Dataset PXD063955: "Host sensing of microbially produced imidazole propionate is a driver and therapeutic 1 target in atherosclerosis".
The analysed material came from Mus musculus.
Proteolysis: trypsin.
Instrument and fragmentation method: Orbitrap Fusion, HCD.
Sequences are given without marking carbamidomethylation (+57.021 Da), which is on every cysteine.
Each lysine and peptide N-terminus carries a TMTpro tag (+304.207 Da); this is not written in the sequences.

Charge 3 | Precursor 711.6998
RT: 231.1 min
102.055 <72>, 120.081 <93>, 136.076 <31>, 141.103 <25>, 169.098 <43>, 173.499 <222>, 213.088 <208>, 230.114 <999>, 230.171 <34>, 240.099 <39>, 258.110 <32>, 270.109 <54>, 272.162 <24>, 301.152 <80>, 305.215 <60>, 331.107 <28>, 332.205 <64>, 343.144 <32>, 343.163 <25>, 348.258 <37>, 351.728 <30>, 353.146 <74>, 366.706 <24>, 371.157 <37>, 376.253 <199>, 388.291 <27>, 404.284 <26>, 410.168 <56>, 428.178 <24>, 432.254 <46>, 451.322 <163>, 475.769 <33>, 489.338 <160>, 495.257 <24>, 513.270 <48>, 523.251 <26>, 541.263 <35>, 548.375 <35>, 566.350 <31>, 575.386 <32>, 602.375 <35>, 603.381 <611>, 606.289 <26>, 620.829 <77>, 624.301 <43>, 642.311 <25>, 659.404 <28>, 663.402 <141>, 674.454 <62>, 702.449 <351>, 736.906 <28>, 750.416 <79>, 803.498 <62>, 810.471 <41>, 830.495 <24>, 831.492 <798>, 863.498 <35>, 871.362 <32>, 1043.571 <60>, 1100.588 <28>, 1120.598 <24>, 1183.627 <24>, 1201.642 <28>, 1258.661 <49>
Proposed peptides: {"ALNVEPDGTGLTCSLAPN": "confident"}
Molecular formula: C84[13C]7H150N22[15N]2O32S
Calculated mass: 2132.0744 Da
Backbone bonds with an ion: 11 of 17
Protein match: Peroxiredoxin-5, mitochondrial (Prdx5, P99029)
Species: Mus musculus
Residues whose order the peaks leave open: P6-D7, L11-L15, P17-N18
Fragment annotation:
| m/z | ion |
|---|---|
| 230.114 | y2 |
| 831.492 | b5 |
| 603.381 | b3 |
| 702.449 | b4 |
| 213.088 | y2-17 |
| 376.253 | b1 |
| 489.338 | b2 |
| 301.152 | y3 |
| 102.055 | Imm-E |
| 674.454 | a4 |
| 803.498 | a5 |
| 1043.571 | b7 |
| 305.215 | intact tag |
| 270.109 | int. PDG |
| 1258.661 | b10 |
| 169.098 | int. AP |
| 348.258 | a1 |
| 371.157 | int. PDGT |
| 541.263 | int. PDGTGL |
| 575.386 | a3 |
| 1201.642 | b9 |
| 1100.588 | b8 |
| 141.103 | int. AP-28 |
| 343.163 | int. NVE |
| 1183.627 | b9-18 |
| 272.162 | int. TGL |
| 428.178 | int. PDGTG |